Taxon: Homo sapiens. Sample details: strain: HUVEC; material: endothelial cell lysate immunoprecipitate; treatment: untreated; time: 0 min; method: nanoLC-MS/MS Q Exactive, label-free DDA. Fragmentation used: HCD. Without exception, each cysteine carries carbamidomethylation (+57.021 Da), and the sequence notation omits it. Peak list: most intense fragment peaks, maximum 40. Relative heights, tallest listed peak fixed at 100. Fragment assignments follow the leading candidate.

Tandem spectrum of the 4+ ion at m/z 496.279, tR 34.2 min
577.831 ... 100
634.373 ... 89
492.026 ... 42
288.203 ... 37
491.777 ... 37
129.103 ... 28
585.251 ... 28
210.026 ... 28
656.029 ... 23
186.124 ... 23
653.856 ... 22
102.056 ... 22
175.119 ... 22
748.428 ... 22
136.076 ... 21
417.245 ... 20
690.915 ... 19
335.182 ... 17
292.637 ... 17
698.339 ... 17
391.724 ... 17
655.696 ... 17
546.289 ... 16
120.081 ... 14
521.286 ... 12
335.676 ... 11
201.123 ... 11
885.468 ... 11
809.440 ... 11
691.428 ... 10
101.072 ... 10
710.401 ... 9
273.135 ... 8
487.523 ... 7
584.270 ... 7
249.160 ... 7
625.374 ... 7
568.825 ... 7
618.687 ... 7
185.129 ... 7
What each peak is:
y1: 175.119
y2: 288.203
y3: 417.245
y4: 546.289
y7: 885.468
y8 2+: 521.286
y9 2+: 577.831
y10 2+: 634.373
y11 2+: 690.915
y12 2+: 748.428
y15 3+: 618.687
y9-H2O 2+: 568.825
y10-H2O 2+: 625.374
b5-H2O: 584.270
b5-NH3: 585.251
b5-H2O 2+: 292.637
b6-NH3: 698.339
b11-NH3 2+: 653.856
b12-NH3 2+: 710.401
a1: 101.072
prec-H2O 4+: 491.777
prec-NH3 4+: 492.026
imm. E: 102.056
Peptide matches:
1) QTEKDILLRPELEELR | 99%
Mods: none
Matched intensity: 69%
Bond coverage: 11 of 15
Protein match: NADH-cytochrome b5 reductase 3 (CYB5R3, P00387)
Position in protein: 211-226
Order taken from the database: T2-K4, P10-L12